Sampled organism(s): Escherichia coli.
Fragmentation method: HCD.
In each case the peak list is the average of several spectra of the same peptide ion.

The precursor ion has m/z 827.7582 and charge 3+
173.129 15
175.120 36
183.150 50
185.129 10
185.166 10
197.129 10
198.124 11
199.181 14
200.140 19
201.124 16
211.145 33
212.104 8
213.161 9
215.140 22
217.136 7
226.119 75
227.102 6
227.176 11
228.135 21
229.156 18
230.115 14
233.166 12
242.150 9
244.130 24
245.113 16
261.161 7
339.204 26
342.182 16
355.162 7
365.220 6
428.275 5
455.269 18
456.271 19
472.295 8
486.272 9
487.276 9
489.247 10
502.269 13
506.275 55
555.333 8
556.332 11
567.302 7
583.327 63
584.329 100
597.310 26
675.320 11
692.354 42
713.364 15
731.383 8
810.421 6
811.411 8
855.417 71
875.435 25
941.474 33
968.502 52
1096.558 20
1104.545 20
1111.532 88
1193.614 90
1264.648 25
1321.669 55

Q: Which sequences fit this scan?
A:
  WVEQGLLDYIAPQIYWPFSR (very high)

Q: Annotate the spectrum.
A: y1 = 175.120 | int PQI = 339.204 | y4-17 = 489.247 | int PQIY = 502.269 | y4 = 506.275 | y9^2+ = 597.310 | y5-17 = 675.320 | y5 = 692.354 | b6 = 713.364 | y6 = 855.417 | b8 = 941.474 | y7 = 968.502 | y8 = 1096.558 | b9 = 1104.545 | y9 = 1193.614 | y10 = 1264.648

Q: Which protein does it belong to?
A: Glycosyl hydrolase DigH (digH, P64426), residues 327 to 346.